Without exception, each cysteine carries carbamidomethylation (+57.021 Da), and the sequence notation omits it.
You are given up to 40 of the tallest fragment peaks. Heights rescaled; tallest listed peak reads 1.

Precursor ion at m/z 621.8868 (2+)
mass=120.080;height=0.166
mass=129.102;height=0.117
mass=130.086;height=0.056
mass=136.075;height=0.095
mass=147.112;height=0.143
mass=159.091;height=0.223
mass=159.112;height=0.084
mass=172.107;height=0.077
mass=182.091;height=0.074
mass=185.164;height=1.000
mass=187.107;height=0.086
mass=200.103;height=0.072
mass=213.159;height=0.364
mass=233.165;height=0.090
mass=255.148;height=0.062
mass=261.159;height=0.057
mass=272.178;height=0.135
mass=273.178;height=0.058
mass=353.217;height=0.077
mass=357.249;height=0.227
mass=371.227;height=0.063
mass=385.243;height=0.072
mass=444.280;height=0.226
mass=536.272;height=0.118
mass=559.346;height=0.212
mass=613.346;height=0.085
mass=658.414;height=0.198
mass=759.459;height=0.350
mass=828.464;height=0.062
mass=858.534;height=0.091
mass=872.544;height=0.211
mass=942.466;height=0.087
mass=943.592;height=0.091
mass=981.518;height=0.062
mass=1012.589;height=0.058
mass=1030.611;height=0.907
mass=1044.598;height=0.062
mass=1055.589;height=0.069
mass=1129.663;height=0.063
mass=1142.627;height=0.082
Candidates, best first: {"LVSALTTISPLK": "very strong"}
Modifications: none
Theoretical neutral mass: 1241.7595 Da
Observed mass: 1241.759 Da
Residues the ladder does not order: L1-V2, S3-A4, T7-I8, P10-L11
Peak labels: 129.102 = y1-H2O, 130.086 = y1-NH3, 147.112 = y1, 159.112 = internal-VS-CO, 185.164 = a2, 187.107 = internal-VS, 213.159 = b2, 353.217 = b4-H2O, 357.249 = y3, 371.227 = b4, 444.280 = y4, 658.414 = y6, 759.459 = y7, 872.544 = y8, 1030.611 = y10

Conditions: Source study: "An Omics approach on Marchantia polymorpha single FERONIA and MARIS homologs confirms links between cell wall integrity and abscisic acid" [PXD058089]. Sample origin: Marchantia polymorpha. Sample details: run type: fraction series; material: thallus with rhizoids; pooled conditions: Tak-1, Tak-2, Mpfer-1, Mpmri-1; extract: strong cation exchange fractionation; fraction: SCX fraction 8. Protease used: trypsin. Instrument: Q Exactive Plus, HCD.